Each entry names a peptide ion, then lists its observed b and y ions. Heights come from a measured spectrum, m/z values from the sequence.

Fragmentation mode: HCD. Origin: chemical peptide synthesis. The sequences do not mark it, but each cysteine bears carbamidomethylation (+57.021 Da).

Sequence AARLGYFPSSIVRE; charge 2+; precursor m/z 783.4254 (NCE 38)
779.420; 100% <b7>
787.431; 98% <y7>
1154.584; 81% <y10>
148.060; 60% <y1>
299.183; 50% <b3>
1267.668; 47% <y11>
143.081; 45% <b2>
934.499; 44% <y8>
1050.537; 40% <b10>
1097.563; 31% <y9>
632.352; 29% <b6>
304.162; 28% <y2>
709.899; 28% <b13++>
690.378; 20% <y6>
963.505; 16% <b9>

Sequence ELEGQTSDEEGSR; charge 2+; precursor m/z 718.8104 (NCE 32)
880.364; 100% <y8>
1065.444; 72% <y10>
779.317; 62% <y7>
1194.487; 42% <y11>
577.258; 28% <y5>
243.134; 27% <b2>
692.285; 27% <y6>
319.172; 24% <y3>
448.215; 18% <y4>
1008.423; 14% <y9>
175.119; 7% <y1>
372.177; 5% <b3>
262.151; 4% <y2>
557.257; 2% <b5>
429.198; 1% <b4>
504.715; 1% <y9++>

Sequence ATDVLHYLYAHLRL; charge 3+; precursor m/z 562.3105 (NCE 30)
756.920; 100% <y12++>
593.330; 95% <y9++>
649.872; 63% <y10++>
132.102; 58% <y1>
772.446; 48% <y6>
538.346; 43% <y4>
1048.594; 41% <y8>
609.383; 39% <y5>
173.092; 38% <b2>
807.444; 34% <y13++>
288.119; 32% <b3>
885.531; 32% <y7>
699.406; 30% <y11++>
401.287; 27% <y3>
269.677; 19% <y4++>
386.727; 13% <y6++>
524.801; 13% <y8++>
288.203; 12% <y2>
387.187; 12% <b4>
305.195; 11% <y5++>
1185.653; 10% <y9>
913.478; 9% <b8>
637.330; 5% <b6>
800.394; 5% <b7>

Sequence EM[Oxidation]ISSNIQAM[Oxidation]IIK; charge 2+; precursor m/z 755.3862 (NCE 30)
1120.603; 100% <y10>
277.085; 90% <b2>
1033.571; 65% <y9>
719.412; 54% <y6>
1233.687; 42% <y11>
591.353; 33% <y5>
946.539; 29% <y8>
832.496; 28% <y7>
147.113; 24% <y1>
390.169; 20% <b3>
260.197; 16% <y2>
520.316; 15% <y4>
373.281; 11% <y3>
791.360; 4% <b7>

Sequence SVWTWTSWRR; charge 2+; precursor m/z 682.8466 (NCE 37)
175.119; 100% <y1>
589.796; 38% <y8++>
187.108; 24% <b2>
992.506; 22% <y7>
891.458; 17% <y6>
705.379; 16% <y5>
373.187; 11% <b3>
496.757; 11% <y7++>
1190.574; 10% <b9>
446.233; 9% <y6++>
474.235; 9% <b4>
1178.585; 8% <y8>
331.220; 6% <y2>

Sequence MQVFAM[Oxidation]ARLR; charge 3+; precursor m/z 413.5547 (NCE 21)
490.279; 100% <y8++>
554.308; 40% <y9++>
440.745; 29% <y7++>
260.106; 23% <b2>
359.175; 3% <b3>
367.211; 3% <y6++>

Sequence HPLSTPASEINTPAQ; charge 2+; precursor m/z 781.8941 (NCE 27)
315.166; 100% <y3>
1248.622; 41% <b12>
147.076; 23% <y1>
416.214; 12% <y4>
1033.531; 12% <b10>
624.815; 10% <b12++>
1147.574; 10% <b11>
218.114; 9% <y2>
920.447; 9% <b9>
235.119; 7% <b2>
536.283; 5% <b5>
704.373; 4% <b7>
1416.712; 4% <b14>
517.269; 3% <b10++>
530.257; 3% <y5>
791.405; 2% <b8>
1027.505; 2% <y10>
348.203; 1% <b3>
460.727; 1% <b9++>
643.341; 1% <y6>
708.859; 1% <b14++>

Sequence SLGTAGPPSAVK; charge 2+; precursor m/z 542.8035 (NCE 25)
655.377; 100% <y7>
884.484; 94% <y10>
726.414; 66% <y8>
201.123; 50% <b2>
598.356; 46% <y6>
147.113; 22% <y1>
258.145; 20% <b3>
827.462; 20% <y9>
359.193; 18% <b4>
430.230; 13% <b5>
442.745; 8% <y10++>
487.251; 7% <b6>
246.181; 6% <y2>
938.494; 6% <b11>
363.711; 5% <y8++>
414.235; 5% <y9++>
499.287; 3% <y11++>
317.218; 2% <y3>
501.303; 2% <y5>

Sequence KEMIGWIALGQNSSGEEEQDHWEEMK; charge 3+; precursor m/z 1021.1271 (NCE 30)
858.454; 100% <b7>
1102.462; 92% <y8>
278.153; 81% <y2>
745.370; 81% <b6>
929.491; 81% <b8>
1010.403; 77% <y17++>
389.185; 69% <b3>
722.318; 69% <y5>
1042.575; 65% <b9>
502.269; 62% <b4>
859.377; 58% <y6>
536.238; 54% <y4>
147.113; 50% <y1>
974.404; 46% <y7>
1066.945; 42% <y18++>
258.145; 38% <b2>
1280.556; 38% <y22++>
1159.005; 35% <y20++>
407.196; 31% <y3>
1231.505; 31% <y9>
1546.611; 31% <y12>
559.291; 23% <b5>
917.863; 23% <y15++>
1360.547; 23% <y10>
773.809; 19% <y12++>
817.325; 19% <y13++>
860.841; 19% <y14++>
1099.597; 19% <b10>
430.192; 15% <y6++>
680.777; 15% <y10++>
1227.655; 15% <b11>
1633.643; 15% <y13>
1252.045; 12% <y21++>
1402.618; 12% <y24++>
1263.571; 8% <b22++>
1328.093; 8% <b23++>
1337.098; 8% <y23++>
1341.698; 8% <b12>
1392.614; 8% <b24++>
614.331; 4% <b11++>
616.256; 4% <y9++>
714.869; 4% <b13++>
981.892; 4% <y16++>
1834.719; 4% <y15>

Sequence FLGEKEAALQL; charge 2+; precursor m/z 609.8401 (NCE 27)
959.520; 100% <b9>
846.436; 83% <b8>
958.520; 70% <y9>
261.160; 47% <b2>
544.293; 31% <b10++>
132.102; 26% <y1>
260.160; 23% <y2>
1087.578; 20% <b10>
480.263; 17% <b9++>